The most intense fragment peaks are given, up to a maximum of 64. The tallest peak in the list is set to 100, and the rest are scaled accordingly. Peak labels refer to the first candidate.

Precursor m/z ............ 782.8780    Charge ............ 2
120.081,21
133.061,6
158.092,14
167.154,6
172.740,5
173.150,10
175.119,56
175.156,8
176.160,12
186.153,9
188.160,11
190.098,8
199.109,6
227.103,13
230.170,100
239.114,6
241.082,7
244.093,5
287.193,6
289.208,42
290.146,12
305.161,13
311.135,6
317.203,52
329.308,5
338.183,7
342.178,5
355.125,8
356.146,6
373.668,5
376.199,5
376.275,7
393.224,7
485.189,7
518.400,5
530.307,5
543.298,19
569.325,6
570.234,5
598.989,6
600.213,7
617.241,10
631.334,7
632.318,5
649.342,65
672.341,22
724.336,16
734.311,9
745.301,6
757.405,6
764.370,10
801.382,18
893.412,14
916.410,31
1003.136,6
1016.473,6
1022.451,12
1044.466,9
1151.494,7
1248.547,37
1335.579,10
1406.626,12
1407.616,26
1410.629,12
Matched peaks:
175.119  y(1) +R
393.224  y(3) +AF
649.342  y(5) +QQ
764.370  y(6) +D
893.412  y(7) +E
1022.451  y(8) +E
1151.494  y(9) +E
1248.547  y(10) +P
317.203  b(1) +(+229.16)-S
543.298  b(3) +PE
672.341  b(4) +E
801.382  b(5) +E
916.410  b(6) +D
1044.466  b(7) +Q
158.092  y(1)-NH3
305.161  y(2)-NH3
376.199  y(3)-NH3
632.318  y(5)-NH3
289.208  a(1)
1016.473  a(7)
199.109  int. PE-CO
227.103  int. PE
244.093  int. DQ
356.146  int. PEE
485.189  int. PEEE
600.213  int. PEEED
120.081  imm(F)
230.170  tag ion
Likeliest peptide: (+229.16)-SPEEEDQQAFR
ID confidence: 99%
PTMs: a TMT 6/10/11-plex tag on the N-terminus | Monoisotopic mass: 1563.7368 Da | Precursor mass error: +3.0 ppm | Share of listed intensity explained: 67% | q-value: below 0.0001 | Taxon: Mus musculus | Measured neutral mass: 1563.741 Da

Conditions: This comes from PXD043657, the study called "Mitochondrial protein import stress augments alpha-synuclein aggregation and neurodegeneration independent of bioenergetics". This sample is of Mus musculus origin. Experimental condition: material: spinal cord, Triton X-100 insoluble fraction; extract: 0.5% Triton X-100 insoluble fraction. Enzyme: trypsin. MS/MS acquired on Orbitrap Fusion Lumos.